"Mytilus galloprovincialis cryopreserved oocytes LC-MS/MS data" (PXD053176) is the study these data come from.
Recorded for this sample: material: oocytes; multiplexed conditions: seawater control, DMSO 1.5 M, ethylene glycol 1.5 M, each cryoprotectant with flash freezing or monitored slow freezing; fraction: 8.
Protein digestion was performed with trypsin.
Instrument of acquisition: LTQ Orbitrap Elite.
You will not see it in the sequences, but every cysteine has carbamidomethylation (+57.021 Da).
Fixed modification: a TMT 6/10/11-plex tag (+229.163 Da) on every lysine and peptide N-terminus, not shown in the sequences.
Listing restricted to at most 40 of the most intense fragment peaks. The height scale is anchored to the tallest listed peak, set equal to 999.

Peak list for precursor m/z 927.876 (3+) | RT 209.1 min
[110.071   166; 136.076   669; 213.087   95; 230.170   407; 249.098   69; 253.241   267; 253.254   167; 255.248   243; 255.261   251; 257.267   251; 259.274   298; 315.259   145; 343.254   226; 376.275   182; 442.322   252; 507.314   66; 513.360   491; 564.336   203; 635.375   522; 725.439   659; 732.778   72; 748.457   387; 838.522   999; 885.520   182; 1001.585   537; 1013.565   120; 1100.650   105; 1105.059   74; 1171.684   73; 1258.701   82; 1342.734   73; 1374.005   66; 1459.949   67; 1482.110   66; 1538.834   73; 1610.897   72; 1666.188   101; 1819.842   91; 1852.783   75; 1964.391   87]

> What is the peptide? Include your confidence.
1. IVAPDLYVAVGISGAIQHLAGMK, 99%

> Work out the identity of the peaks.
376.275 y1, 507.314 y2, 564.336 y3, 635.375 y4, 748.457 y5, 885.520 y6, 1013.565 y7, 343.254 b1, 442.322 b2, 513.360 b3, 725.439 b5, 838.522 b6, 1001.585 b7, 1100.650 b8, 1171.684 b9, 315.259 a1, 213.087 internal-PD, 110.071 imm(H), 136.076 imm(Y), 230.170 tag ion

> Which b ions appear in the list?
b1, b2, b3, b5, b6, b7, b8 and b9.

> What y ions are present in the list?
y1, y2, y3, y4, y5, y6 and y7.

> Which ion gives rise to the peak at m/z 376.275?
The peak at m/z 376.275 is the ion y1, which here means the last residue (K), charge 1+.

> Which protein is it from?
Electron transfer flavoprotein subunit alpha (MGAL_10B018844, A0A8B6GN87), residues 272 to 294.